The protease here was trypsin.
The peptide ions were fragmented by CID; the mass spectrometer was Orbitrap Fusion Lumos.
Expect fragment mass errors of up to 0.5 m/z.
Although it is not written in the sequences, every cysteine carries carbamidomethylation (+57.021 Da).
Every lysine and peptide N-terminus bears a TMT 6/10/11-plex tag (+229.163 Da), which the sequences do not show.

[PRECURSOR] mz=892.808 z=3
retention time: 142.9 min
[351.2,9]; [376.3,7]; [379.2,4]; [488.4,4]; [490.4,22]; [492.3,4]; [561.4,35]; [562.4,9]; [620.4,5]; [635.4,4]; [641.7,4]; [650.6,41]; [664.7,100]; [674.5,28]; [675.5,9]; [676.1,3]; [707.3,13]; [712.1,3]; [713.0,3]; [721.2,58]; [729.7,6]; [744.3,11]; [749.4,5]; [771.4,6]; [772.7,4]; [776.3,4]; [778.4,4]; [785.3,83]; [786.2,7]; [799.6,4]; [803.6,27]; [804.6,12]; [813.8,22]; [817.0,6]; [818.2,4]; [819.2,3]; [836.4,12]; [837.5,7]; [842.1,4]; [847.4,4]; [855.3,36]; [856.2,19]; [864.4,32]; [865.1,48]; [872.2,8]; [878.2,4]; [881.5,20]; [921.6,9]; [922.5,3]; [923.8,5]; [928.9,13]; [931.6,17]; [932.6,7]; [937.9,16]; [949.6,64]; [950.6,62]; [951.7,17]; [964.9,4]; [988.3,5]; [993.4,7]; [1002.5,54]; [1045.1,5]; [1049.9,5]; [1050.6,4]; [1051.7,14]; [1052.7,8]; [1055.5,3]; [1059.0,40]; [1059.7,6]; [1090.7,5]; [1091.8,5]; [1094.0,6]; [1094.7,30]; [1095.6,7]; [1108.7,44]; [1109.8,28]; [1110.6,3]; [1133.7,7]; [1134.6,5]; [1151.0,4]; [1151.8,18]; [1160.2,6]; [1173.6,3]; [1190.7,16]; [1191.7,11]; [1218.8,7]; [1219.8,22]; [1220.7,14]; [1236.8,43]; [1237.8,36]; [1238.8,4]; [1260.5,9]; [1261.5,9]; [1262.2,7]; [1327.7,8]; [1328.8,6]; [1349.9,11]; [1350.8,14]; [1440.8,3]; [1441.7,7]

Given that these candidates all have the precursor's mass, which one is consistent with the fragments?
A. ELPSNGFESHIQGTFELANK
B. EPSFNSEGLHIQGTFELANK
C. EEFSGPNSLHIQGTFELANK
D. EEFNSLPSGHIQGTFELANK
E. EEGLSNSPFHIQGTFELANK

D.

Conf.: 99%
Fragment ions: y1 (376.3), b2 (488.4), y2 (490.4), y3 (561.4), y3 13C (562.4), b3 (635.4), b10²⁺ (664.7), y4 (674.5), b11²⁺ (721.2), y11²⁺ (744.3), b4 (749.4), y12²⁺ (772.7), b12²⁺ (785.3), y5 (803.6), y5 13C (804.6), b13²⁺ (813.8), b5 (836.4), b5 13C (837.5), y14²⁺ or b14²⁺ (864.4), b6-H2O (931.6), b15²⁺ (937.9), b6 (949.6), y6 (950.6), y6 13C (951.7), y7 (1051.7), y7 13C (1052.7), b17²⁺ (1059.0), y8-H2O (1090.7), y8 (1108.7), y8 13C (1109.8), b8 (1133.7), b8 13C (1134.6), b9-NH3 (1173.6), b9 (1190.7), b9 13C (1191.7), y9-H2O (1218.8), y9-NH3 (1219.8), y9-NH3 13C (1220.7), y9 (1236.8), y9 13C (1237.8), b10 (1327.7), b10 13C (1328.8), y10 (1349.9), b11 (1440.8)